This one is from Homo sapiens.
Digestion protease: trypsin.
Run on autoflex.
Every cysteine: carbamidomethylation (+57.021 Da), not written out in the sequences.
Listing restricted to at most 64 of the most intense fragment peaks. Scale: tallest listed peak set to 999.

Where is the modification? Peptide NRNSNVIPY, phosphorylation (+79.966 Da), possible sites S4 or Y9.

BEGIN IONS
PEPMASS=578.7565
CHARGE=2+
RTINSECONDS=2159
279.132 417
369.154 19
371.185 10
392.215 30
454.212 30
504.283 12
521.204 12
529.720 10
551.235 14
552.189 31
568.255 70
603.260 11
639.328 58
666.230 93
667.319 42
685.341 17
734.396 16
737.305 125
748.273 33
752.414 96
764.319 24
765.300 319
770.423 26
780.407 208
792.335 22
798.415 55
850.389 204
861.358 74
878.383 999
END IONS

A fit to y2 at 279.132, b6 at 765.300 and b7 at 878.383 is obtained with S4 and not with Y9. The modification is placed on S4, which gives NRNS[+79.9663]NVIPY.

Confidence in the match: almost certain
Labelled peaks: 279.132 y2 | 392.215 y3 | 454.212 b4-H3PO4 | 552.189 b4 | 568.255 b5-H3PO4 | 666.230 b5 | 667.319 b6-H3PO4 | 737.305 a6 | 748.273 b6-NH3 | 765.300 b6 | 780.407 b7-H3PO4 | 850.389 a7 | 861.358 b7-NH3 | 878.383 b7